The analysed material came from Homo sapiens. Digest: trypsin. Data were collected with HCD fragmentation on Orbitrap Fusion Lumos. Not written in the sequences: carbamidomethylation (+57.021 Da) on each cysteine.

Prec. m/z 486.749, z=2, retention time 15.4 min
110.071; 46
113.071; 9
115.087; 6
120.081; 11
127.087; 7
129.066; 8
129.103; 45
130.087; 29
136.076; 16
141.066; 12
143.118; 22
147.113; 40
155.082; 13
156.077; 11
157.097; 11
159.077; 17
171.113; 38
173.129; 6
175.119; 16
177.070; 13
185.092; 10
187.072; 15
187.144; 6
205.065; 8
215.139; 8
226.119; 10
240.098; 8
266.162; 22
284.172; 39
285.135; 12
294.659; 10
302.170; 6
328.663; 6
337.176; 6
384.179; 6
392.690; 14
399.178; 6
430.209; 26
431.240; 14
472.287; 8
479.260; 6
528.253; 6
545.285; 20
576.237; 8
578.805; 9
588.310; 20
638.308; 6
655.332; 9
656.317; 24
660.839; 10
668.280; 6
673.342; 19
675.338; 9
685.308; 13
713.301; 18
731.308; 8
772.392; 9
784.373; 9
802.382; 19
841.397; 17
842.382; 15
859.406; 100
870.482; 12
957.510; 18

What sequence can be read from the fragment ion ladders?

From precursor m/z 486.749 and charge 2+, the neutral mass comes to 971.483 Da.

The y series goes from the C-terminus, and its starting value is water plus a proton (19.018):
y1 147.113: +128.095 = K
y2 284.172: +137.059 = H
y3 431.240: +147.068 = F
y4 545.285: +114.045 = N
y5 673.342: +128.057 = Q
y6 802.382: +129.040 = E
y7 859.406: +57.024 = G
From the last y ion to the intact peptide (MH+): 113.08 = L/I

Spectrum assigned to LGEQNFHK (calc. 971.482 Da). The mass differences alone cannot distinguish L from I.

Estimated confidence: 99%
Interpreted peaks:
- 147.113: y1
- 284.172: y2
- 431.240: y3
- 545.285: y4
- 673.342: y5
- 337.176: y5^2
- 802.382: y6
- 859.406: y7
- 430.209: y7^2
- 171.113: b2
- 129.103: y1-H2O
- 130.087: y1-NH3
- 266.162: y2-H2O
- 528.253: y4-NH3
- 656.317: y5-NH3
- 328.663: y5-NH3^2
- 784.373: y6-H2O
- 392.690: y6-H2O^2
- 841.397: y7-H2O
- 842.382: y7-NH3
- 143.118: a2
- 159.077: int GE-CO
- 187.072: int GE
- 285.135: int FH
- 399.178: int NFH
- 110.071: Imm-H
- 120.081: Imm-F